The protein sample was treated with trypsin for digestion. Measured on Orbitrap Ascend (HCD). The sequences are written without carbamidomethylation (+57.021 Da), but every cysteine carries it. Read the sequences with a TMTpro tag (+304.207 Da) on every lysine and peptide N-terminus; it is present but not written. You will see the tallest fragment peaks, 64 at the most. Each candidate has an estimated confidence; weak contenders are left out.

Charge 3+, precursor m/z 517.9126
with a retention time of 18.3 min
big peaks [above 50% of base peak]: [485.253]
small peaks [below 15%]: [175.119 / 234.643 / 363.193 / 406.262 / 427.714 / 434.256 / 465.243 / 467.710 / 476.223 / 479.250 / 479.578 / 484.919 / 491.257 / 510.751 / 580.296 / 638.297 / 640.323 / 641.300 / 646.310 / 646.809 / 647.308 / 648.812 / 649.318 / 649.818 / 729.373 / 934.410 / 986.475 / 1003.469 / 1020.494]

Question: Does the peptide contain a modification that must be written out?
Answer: Yes, this peptide carries phosphorylation on S3.

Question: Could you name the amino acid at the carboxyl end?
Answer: The residue is arginine (R).

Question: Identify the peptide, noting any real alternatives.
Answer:
1. EPS[+79.9663]EQEHRR, 99%

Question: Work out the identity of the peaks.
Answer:
p-H3PO4+++	485.253
y8-H3PO4++	510.751
b1	434.256
y1	175.119
y3++	234.643
y5++	363.193
b8-H3PO4++	640.323
b4-H3PO4	729.373
b6-H3PO4	986.475
y8-H3PO4	1020.494
y6++	427.714
a1	406.262
y4-NH3	580.296

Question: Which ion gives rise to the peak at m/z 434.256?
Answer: m/z 434.256 = b1; the first residue (E), charge 1+.

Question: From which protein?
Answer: Smad nuclear-interacting protein 1 (SNIP1, Q8TAD8), residues 126 to 134.

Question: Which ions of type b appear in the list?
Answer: b1.